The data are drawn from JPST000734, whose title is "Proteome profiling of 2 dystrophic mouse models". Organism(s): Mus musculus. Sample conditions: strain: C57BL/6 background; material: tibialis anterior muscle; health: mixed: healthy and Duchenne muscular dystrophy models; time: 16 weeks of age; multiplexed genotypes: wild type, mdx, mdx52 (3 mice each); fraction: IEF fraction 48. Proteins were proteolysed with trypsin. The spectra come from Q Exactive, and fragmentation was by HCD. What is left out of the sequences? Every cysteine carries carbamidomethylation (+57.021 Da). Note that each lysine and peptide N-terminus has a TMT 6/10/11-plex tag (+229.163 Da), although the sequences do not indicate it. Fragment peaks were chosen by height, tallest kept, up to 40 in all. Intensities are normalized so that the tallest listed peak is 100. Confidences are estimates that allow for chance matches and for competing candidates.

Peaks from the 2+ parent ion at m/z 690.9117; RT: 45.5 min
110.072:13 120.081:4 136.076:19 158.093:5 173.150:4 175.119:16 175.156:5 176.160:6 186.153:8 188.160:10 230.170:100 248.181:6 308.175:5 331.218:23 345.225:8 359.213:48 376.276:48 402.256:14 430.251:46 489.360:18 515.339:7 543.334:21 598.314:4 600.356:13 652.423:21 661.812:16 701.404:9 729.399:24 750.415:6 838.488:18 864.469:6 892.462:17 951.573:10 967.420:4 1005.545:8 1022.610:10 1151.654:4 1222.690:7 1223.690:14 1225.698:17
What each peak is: 376.276 y1 +K; 489.360 y2 +L; 652.423 y3 +Y; 838.488 y5 +GE; 951.573 y6 +L; 1022.610 y7 +A; 359.213 b1 +E; 430.251 b2 +A; 543.334 b3 +L; 600.356 b4 +G; 729.399 b5 +E; 892.462 b6 +Y; 1005.545 b7 +L; 331.218 a1; 402.256 a2; 515.339 a3; 701.404 a5; 864.469 a6; 136.076 imm Y; 230.170 cleaved tag
Suggested sequence: EALGEYLK - near certain, 99%
Intensity explained: 75%
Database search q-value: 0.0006
Protein's organism: Mus musculus
Measured neutral mass: 1379.809 Da